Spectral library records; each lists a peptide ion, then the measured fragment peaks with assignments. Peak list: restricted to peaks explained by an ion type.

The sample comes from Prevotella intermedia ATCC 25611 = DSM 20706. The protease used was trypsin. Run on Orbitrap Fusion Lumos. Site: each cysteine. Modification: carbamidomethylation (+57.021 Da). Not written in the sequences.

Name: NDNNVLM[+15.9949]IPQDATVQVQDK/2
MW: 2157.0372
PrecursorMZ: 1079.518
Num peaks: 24
129.10 7 y1-H2O
230.08 12 b2
262.14 6 y2
341.15 10 internal PQD
344.12 11 b3
372.19 8 y3-H2O
373.17 8 y3-NH3
390.20 14 y3
412.18 11 internal PQDA
441.14 10 b4-NH3
458.16 10 b4
489.27 13 y4
513.23 10 internal PQDAT
600.30 10 y5-NH3
612.30 9 internal PQDATV
617.33 32 y5
716.39 13 y6
817.44 9 y7
888.48 19 y8
1003.51 9 y9
1004.51 11 y9 isotope
1211.60 14 y11-NH3
1228.62 100 y11
1341.70 15 y12
Probability correct: 0.90

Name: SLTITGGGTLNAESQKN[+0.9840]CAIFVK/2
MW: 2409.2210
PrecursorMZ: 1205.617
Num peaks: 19
129.10 11 y1-H2O
147.11 28 y1
173.13 19 a2
187.14 27 internal LT-CO
201.12 59 b2
215.14 23 internal LT
246.18 37 y2
284.16 88 b3-H2O
302.17 79 b3
393.25 64 y3
397.24 39 b4-H2O
506.33 17 y4
737.40 74 y6
852.43 100 y7
980.52 32 y8
998.50 27 y19 2+
1196.62 31 parent-H2O 2+
1324.66 28 y11
1509.74 24 y13
Probability correct: 0.99

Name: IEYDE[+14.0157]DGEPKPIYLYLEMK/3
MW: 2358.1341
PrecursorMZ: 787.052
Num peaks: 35
129.10 34 y1-H2O
130.09 7 y1-NH3
136.08 52 imm(Y)
147.11 17 y1
183.15 14 internal PI-CO
211.14 7 internal PI
215.14 100 a2
226.16 48 internal PK
243.13 78 b2
259.09 6 internal DE[+14.0157]
277.16 6 internal IY
278.15 32 y2
279.10 9 internal YD
374.12 6 internal DE[+14.0157]D
389.19 13 y3-H2O
406.20 8 b3
407.20 12 y3
520.28 15 y4
537.18 6 internal YDE[+14.0157]D
585.32 6 y9 2+
599.36 7 internal PKPIY
650.36 7 internal PIYLY
683.34 17 y5
697.89 14 y11 2+
712.44 12 internal PKPIYL
790.92 16 y13 2+
796.43 10 y6
848.44 9 y14 2+
919.97 17 y15 2+
977.48 19 y16 2+
1059.01 52 y17 2+
1114.53 8 y18-H2O 2+
1123.53 22 y18 2+
1169.63 55 y9
1394.78 53 y11
Probability correct: 0.85

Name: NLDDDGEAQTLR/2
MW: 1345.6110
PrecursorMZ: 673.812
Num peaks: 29
101.07 3 imm(Q)
175.12 16 y1
200.14 100 a2
201.12 6 internal LD-CO
211.11 9 b2-NH3
228.13 25 b2
229.12 4 internal LD
231.06 2 internal DD
258.11 4 internal GEA
288.20 5 y2
326.14 4 b3-NH3
343.16 6 b3
344.15 2 internal LDD
346.09 2 internal DDD
389.25 11 y3
458.19 2 b4
500.28 2 y4-NH3
517.31 8 y4
571.32 2 y5-NH3
588.35 29 y5
717.39 7 y6
756.40 2 y7-H2O
774.41 40 y7
889.44 25 y8
986.46 2 y9-H2O
1004.46 36 y9
1101.48 7 y10-H2O
1102.48 7 y10-H2O isotope
1119.49 80 y10
Probability correct: 0.99